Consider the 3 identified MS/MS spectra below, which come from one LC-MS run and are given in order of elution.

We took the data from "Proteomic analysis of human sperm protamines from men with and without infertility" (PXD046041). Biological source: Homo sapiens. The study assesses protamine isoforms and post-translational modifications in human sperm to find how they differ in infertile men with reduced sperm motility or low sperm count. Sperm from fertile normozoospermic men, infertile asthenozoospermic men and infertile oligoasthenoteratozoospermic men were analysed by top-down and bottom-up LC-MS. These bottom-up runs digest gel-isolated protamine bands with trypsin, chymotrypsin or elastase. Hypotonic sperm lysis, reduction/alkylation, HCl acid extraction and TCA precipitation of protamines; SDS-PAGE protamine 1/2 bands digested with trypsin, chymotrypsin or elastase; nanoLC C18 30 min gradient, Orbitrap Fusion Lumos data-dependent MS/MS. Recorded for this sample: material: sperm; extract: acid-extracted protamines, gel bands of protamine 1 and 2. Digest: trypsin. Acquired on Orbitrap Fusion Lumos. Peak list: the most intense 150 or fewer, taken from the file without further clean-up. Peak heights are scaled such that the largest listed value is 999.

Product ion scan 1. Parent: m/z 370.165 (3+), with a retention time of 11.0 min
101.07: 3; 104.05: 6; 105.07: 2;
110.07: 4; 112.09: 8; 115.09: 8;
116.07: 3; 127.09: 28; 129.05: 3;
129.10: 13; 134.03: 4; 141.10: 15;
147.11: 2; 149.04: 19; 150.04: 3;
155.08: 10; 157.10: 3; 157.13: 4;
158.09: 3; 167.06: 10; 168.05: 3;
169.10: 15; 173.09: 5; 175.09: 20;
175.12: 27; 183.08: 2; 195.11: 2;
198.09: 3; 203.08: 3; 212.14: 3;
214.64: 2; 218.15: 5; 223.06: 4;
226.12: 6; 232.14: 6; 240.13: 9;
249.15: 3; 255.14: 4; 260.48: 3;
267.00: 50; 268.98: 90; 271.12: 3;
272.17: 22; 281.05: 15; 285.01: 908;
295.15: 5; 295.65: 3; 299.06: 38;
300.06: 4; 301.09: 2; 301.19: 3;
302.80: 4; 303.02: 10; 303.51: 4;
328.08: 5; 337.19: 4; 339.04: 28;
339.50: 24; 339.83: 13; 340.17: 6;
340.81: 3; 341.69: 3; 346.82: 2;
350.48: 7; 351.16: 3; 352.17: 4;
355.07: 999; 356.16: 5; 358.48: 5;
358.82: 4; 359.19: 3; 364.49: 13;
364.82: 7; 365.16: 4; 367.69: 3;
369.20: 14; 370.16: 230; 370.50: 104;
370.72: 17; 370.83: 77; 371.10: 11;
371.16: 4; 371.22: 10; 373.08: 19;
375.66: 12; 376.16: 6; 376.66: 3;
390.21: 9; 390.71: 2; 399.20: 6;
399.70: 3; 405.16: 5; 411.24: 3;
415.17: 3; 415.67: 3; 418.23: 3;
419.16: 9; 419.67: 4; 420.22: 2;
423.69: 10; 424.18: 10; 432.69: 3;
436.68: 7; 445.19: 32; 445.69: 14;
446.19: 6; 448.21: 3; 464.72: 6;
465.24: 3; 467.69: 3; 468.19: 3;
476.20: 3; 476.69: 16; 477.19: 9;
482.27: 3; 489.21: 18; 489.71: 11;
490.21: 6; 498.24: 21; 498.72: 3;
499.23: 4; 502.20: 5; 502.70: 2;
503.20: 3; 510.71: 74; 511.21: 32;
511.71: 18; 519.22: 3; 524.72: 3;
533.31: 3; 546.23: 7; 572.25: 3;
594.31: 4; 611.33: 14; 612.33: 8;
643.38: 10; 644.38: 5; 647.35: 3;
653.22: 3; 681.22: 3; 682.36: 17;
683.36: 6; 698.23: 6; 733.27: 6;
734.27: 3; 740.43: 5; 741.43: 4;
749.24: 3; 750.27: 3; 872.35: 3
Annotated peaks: y(1) (175.12); y(2) (272.17); y(3)²⁺ (214.64); y(4)²⁺ (295.15); y(5)²⁺ (375.66); y(6)³⁺ (302.80); y(7)²⁺ (519.22); b(2) (203.08); b(3) (359.19); b(5) (681.22); b(6)²⁺ (419.16); b(7)²⁺ (467.69); y(1)-NH3 (158.09); y(2)-NH3 (255.14); y(3)-NH3 (411.24); y(4)-NH3 (572.25); y(5)-NH3 (733.27); y(6)-NH3²⁺ (445.19); y(7)-NH3²⁺ (510.71); a(2) (175.09); a(5) (653.22); p-NH3³⁺ (364.49); p³⁺ (370.16); immonium M (104.05); immonium R-NH3 (112.09); y(4)²⁺ iso1 (295.65); p-NH3³⁺ iso1 (364.82); p-NH3³⁺ iso2 (365.16); p³⁺ iso1 (370.50); p³⁺ iso2 (370.83); p³⁺ iso3 (371.16); y(5)²⁺ iso1 (376.16); y(5)²⁺ iso2 (376.66); b(6)²⁺ iso1 (419.67); y(6)-NH3²⁺ iso1 (445.69); y(6)-NH3²⁺ iso2 (446.19); y(7)-NH3²⁺ iso1 (511.21); y(7)-NH3²⁺ iso2 (511.71)
Matches:
  AMRC(cm)C(cm)RPR (strong, 90%)
PTMs: carboxymethylation on C4 and carboxymethylation on C5

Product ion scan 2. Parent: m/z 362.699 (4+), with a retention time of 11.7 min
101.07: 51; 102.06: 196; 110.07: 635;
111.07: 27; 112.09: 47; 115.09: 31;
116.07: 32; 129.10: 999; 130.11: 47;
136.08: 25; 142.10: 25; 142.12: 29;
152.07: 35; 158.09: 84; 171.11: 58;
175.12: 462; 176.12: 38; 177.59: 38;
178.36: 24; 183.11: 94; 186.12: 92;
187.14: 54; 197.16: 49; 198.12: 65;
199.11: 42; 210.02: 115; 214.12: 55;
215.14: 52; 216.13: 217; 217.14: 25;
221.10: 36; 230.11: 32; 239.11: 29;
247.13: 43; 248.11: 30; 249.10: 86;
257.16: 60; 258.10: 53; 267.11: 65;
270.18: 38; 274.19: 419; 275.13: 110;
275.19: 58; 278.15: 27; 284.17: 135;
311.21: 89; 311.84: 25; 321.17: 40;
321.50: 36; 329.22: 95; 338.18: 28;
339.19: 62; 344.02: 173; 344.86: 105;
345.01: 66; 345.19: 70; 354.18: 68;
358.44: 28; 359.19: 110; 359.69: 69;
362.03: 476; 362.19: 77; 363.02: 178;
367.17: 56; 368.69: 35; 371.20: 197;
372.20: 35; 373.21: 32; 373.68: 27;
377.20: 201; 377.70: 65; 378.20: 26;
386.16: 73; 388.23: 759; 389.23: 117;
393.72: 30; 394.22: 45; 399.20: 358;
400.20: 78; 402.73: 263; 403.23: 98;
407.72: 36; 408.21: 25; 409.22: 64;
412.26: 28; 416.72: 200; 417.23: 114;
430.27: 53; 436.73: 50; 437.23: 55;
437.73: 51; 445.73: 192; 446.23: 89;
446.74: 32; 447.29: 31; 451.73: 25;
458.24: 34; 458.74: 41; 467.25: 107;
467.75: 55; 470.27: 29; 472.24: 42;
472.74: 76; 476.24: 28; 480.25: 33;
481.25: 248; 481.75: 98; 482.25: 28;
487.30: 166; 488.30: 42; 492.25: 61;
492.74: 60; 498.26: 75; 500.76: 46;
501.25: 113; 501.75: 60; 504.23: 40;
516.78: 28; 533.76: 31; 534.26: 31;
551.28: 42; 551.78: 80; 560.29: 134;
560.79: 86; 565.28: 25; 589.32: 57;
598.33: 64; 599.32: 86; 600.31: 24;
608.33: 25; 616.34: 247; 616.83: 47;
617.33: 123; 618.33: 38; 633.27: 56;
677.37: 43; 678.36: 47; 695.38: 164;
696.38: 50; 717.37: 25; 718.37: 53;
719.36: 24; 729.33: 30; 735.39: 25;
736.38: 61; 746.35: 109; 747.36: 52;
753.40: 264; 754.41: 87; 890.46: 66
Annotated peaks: y(1) (175.12); y(2) (274.19); y(3) (388.23); y(4) (487.30); y(5) (616.34); y(6) (753.40); y(6)²⁺ (377.20); y(7) (890.46); y(7)²⁺ (445.73); y(9)²⁺ (560.29); y(10)²⁺ (616.83); b(2) (216.13); b(3) (329.22); b(4) (430.27); b(6) (695.38); b(7)²⁺ (416.72); b(7)³⁺ (278.15); b(8)²⁺ (481.25); b(8)³⁺ (321.17); y(1)-NH3 (158.09); y(2)-NH3 (257.16); y(3)-NH3 (371.20); y(4)-NH3 (470.27); y(5)-H2O (598.33); y(5)-NH3 (599.32); y(6)-H2O (735.39); y(6)-NH3²⁺ (368.69); y(7)-H2O²⁺ (436.73); y(8)-H2O²⁺ (500.76); y(8)-NH3²⁺ (501.25); y(9)-H2O²⁺ (551.28); y(9)-NH3²⁺ (551.78); b(2)-H2O (198.12); b(2)-NH3 (199.11); b(3)-H2O (311.21); b(4)-H2O (412.26); b(6)-H2O (677.37); b(6)-NH3 (678.36); b(7)-H2O²⁺ (407.72); b(7)-NH3²⁺ (408.21); b(8)-H2O²⁺ (472.24); b(8)-NH3²⁺ (472.74); p-NH3⁴⁺ (358.44); internal-VN-CO (186.12); internal-LT-CO (187.14); internal-VN (214.12); internal-LT (215.14); internal-TQ (230.11); internal-HE-CO (239.11); internal-HH-CO (247.13); internal-HE-H2O (249.10); internal-HE (267.11); internal-HH (275.13); internal-TQH (367.17); internal-TQHH (504.23); immonium Q (101.07); immonium E (102.06); immonium H (110.07); immonium R-NH3 (112.09); immonium H iso1 (111.07); y(1) iso1 (176.12); b(2) iso1 (217.14); y(2) iso1 (275.19); b(8)³⁺ iso1 (321.50); y(3)-NH3 iso1 (372.20); y(6)²⁺ iso1 (377.70); y(6)²⁺ iso2 (378.20); y(3) iso1 (389.23); b(7)²⁺ iso1 (417.23); y(7)-H2O²⁺ iso1 (437.23); y(7)-H2O²⁺ iso2 (437.73); y(7)²⁺ iso1 (446.23); y(7)²⁺ iso2 (446.74); b(8)²⁺ iso1 (481.75); b(8)²⁺ iso2 (482.25); y(4) iso1 (488.30); y(8)-NH3²⁺ iso1 (501.75); y(9)²⁺ iso1 (560.79); b(6) iso1 (696.38); y(6) iso1 (754.41)
Matches:
  SKLTQHHEVNVR (very strong, 98%)
PTMs: none

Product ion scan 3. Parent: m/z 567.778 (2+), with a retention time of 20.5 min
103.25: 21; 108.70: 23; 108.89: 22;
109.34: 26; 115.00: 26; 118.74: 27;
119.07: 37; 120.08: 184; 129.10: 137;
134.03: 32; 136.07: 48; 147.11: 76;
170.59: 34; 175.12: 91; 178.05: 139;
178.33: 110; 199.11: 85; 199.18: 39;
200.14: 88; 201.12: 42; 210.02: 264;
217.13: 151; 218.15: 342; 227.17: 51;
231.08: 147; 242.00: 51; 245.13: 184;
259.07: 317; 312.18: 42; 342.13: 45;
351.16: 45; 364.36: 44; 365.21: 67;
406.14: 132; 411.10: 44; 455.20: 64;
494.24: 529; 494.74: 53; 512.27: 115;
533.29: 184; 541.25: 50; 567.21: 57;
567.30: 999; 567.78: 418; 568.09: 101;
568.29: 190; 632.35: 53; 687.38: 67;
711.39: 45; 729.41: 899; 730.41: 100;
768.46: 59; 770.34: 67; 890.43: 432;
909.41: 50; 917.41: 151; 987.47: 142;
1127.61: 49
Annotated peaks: y(1) (147.11); y(2) (218.15); y(5) (533.29); y(6) (632.35); y(7) (729.41); y(7)²⁺ (365.21); y(8) (890.43); y(9) (987.47); y(9)²⁺ (494.24); b(2) (245.13); b(3) (406.14); b(8) (917.41); y(1)-H2O (129.10); y(2)-H2O (200.14); y(2)-NH3 (201.12); y(7)-H2O (711.39); a(2) (217.13); p²⁺ (567.78); internal-PC(cm)-CO (231.08); internal-PC(cm) (259.07); internal-PC(cm)PV (455.20); internal-PVSLD (512.27); immonium F (120.08); y(9)²⁺ iso1 (494.74); y(7) iso1 (730.41)
Matches:
  FPC(cm)PVSLDAK (very strong, 99%)
PTMs: carboxymethylation on C3